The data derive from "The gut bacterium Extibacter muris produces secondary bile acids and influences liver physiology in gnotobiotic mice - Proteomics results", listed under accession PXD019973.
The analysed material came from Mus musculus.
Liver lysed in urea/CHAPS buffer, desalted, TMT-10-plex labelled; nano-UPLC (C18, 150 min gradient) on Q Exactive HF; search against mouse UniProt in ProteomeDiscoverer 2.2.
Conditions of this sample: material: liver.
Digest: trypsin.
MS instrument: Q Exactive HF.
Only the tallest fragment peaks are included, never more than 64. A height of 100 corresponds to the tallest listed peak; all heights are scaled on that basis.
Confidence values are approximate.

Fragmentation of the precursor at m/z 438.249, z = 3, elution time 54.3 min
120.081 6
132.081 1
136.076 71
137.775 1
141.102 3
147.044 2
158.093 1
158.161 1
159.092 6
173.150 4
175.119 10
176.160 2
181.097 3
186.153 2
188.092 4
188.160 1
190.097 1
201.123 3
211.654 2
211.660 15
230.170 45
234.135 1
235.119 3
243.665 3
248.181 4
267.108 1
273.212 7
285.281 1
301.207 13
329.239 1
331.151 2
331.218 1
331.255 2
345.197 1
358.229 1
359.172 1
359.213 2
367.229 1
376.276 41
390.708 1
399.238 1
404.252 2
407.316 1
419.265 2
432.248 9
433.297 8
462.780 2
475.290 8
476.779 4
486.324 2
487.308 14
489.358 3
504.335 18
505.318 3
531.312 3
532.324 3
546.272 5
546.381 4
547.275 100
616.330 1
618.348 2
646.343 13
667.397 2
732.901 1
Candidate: [TMT6plex]-AMDVYQK[TMT6plex]
P(correct): 99%
Other candidates: none found
Mods: a TMT 6/10/11-plex tag on the N-terminus and a TMT 6/10/11-plex tag on K7; Bond coverage: 6 of 6; Observed mass: 1311.725 Da
Fragment annotation:
120.081 6 unknown
132.081 1 unknown
136.076 71 immonium Y
137.775 1 unknown
141.102 3 unknown
147.044 2 unknown
158.093 1 unknown
158.161 1 unknown
159.092 6 unknown
173.150 4 unknown
175.119 10 unknown
176.160 2 unknown
181.097 3 unknown
186.153 2 unknown
188.092 4 unknown
188.160 1 unknown
190.097 1 unknown
201.123 3 unknown
211.654 2 unknown
211.660 15 unknown
230.170 45 whole tag
234.135 1 unknown
235.119 3 unknown
243.665 3 unknown
248.181 4 unknown
267.108 1 unknown
273.212 7 a1
285.281 1 unknown
301.207 13 b1
329.239 1 unknown
331.151 2 unknown
331.218 1 unknown
331.255 2 unknown
345.197 1 unknown
358.229 1 unknown
359.172 1 unknown
359.213 2 unknown
367.229 1 unknown
376.276 41 y1
390.708 1 unknown
399.238 1 unknown
404.252 2 a2
407.316 1 unknown
419.265 2 unknown
432.248 9 b2
433.297 8 unknown
462.780 2 unknown
475.290 8 unknown
476.779 4 unknown
486.324 2 y2-H2O
487.308 14 y2-NH3
489.358 3 unknown
504.335 18 y2
505.318 3 unknown
531.312 3 unknown
532.324 3 unknown
546.272 5 unknown
546.381 4 unknown
547.275 100 b3
616.330 1 unknown
618.348 2 a4
646.343 13 b4
667.397 2 y3
732.901 1 unknown